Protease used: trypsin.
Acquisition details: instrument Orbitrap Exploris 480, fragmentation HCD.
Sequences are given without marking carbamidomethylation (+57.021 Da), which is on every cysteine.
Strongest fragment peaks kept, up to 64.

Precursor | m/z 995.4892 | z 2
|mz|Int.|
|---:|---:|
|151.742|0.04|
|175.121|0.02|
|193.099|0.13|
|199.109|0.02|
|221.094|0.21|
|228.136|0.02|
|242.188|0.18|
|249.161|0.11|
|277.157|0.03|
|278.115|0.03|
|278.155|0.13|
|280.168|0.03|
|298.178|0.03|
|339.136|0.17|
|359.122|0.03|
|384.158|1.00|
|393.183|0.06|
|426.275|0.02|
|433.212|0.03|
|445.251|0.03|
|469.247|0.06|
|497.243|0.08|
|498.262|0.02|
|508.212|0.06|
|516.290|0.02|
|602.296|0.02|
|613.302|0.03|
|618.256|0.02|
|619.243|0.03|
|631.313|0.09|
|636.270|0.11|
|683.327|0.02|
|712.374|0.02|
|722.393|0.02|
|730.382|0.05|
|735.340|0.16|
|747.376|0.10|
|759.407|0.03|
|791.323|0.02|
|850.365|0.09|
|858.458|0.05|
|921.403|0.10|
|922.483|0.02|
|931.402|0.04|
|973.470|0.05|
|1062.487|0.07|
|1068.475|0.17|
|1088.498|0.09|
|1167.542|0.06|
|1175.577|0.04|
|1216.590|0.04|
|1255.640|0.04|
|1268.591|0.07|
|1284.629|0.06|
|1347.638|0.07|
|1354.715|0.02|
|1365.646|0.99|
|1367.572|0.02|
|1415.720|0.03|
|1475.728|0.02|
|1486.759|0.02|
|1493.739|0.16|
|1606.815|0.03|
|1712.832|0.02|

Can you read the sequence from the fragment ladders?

For precursor m/z 995.4892 and charge 2+: neutral mass 1988.964 Da.

y series, read from the C-terminus, starting from water plus a proton (19.018):
y2 278.155: +259.137 = a gap (could be K + M, in either order)
y3 393.183: +115.028 = D
y4 508.212: +115.029 = D
y5 636.270: +128.058 = Q
y6 735.340: +99.070 = V
y7 850.365: +115.025 = D
y8 921.403: +71.038 = A
y9 1068.475: +147.072 = F
y10 1167.542: +99.067 = V
y11 1268.591: +101.049 = T
y12 1365.646: +97.055 = P
y13 1493.739: +128.093 = K
y14 1606.815: +113.076 = L/I
What is left from the last y ion to MH+: 383.16 = a gap, left open

b series, reading in from the N-terminus, initial value a proton (1.007):
b2 221.094: +220.087 = a gap (could be G + Y, in either order)
b3 384.158: +163.064 = Y
b4 497.243: +113.085 = L/I
b6 722.393: +225.150 = a gap (could be K + P, in either order)
b(n) 1255.640: +533.247 = a gap, left open
b(n) 1354.715: +99.075 = V
b(n) 1712.832: +358.117 = a gap, left open
Spacing between the final b ion and MH+ minus water: 259.13 = a gap (could be K + M, in either order)

Together the steps give [220.087 Da]YLKPTVFADVQDD[259.137 Da], with each open stretch written as its mass. L is written for L/I.

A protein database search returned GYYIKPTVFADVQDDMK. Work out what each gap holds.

GY accounts for the 220.087 gap (calc. 220.085).
MK accounts for the 259.137 gap (calc. 259.135).
Peptide mass: 1988.955 Da (calculated).

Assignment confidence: 99%
Marked peaks: a2 193.099, int PT 199.109, b2 221.094, int VQ 228.136, int IK 242.188, int YI-CO 249.161, int YI 277.157, y2 278.155, int PTV-H2O 280.168, int PTV 298.178, int QDD 359.122, b3 384.158, y3 393.183, int KPTV 426.275, int VFAD 433.212, int PTVF 445.251, a4 469.247, b4 497.243, y4 508.212, y5-H2O 618.256, y5-NH3 619.243, int PTVFAD 631.313, y5 636.270, y12^2 683.327, b6 722.393, y6 735.340, y13^2 747.376, y7 850.365, y8 921.403, y9 1068.475, y10 1167.542, b11 1255.640, y11 1268.591, y12-H2O 1347.638, b12 1354.715, y12 1365.646, y13-H2O 1475.728, y13 1493.739, y14 1606.815, b15 1712.832